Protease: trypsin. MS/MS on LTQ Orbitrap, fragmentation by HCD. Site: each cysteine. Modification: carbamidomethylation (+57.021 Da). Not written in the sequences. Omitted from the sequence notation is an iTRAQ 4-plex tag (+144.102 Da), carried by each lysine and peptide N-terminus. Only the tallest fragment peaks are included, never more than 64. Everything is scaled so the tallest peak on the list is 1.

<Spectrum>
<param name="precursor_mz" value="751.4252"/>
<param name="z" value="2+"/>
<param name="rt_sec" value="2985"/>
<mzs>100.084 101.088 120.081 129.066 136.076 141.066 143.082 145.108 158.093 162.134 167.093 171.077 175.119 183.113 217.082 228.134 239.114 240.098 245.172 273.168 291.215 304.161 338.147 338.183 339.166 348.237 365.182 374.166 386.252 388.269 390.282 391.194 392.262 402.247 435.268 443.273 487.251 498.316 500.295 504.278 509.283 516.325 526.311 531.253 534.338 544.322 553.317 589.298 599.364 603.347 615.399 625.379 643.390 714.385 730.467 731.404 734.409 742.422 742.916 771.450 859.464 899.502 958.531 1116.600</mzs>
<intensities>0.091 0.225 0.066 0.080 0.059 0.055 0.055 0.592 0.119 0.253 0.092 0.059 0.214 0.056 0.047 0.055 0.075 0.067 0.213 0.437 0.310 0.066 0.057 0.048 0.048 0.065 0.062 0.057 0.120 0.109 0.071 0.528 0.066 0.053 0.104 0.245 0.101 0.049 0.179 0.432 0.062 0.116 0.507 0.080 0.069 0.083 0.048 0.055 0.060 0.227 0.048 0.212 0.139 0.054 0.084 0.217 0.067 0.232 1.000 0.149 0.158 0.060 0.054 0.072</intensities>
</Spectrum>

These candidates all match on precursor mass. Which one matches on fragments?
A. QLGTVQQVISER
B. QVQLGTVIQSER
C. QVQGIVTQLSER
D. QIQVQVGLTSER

QLGTVQQVISER, labeled A.

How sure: 0.99
Identified fragments: {"intact tag": 145.11, "y1-NH3": 158.09, "y1": 175.12, "internal SE": 217.08, "internal VQ": 228.13, "a1": 245.17, "b1": 273.17, "y2": 304.16, "y3-NH3": 374.17, "b2": 386.25, "y3": 391.19, "b3": 443.27, "y4-NH3": 487.25, "y4": 504.28, "a4": 516.33, "b4-H2O": 526.31, "b4": 544.32, "y5": 603.35, "a5": 615.40, "b5-H2O": 625.38, "b5": 643.39, "y6-NH3": 714.39, "y6": 731.40, "p-H2O++": 742.42, "p-NH3++": 742.92, "b6": 771.45, "y7": 859.46, "b7": 899.50, "y8": 958.53, "y10": 1116.60}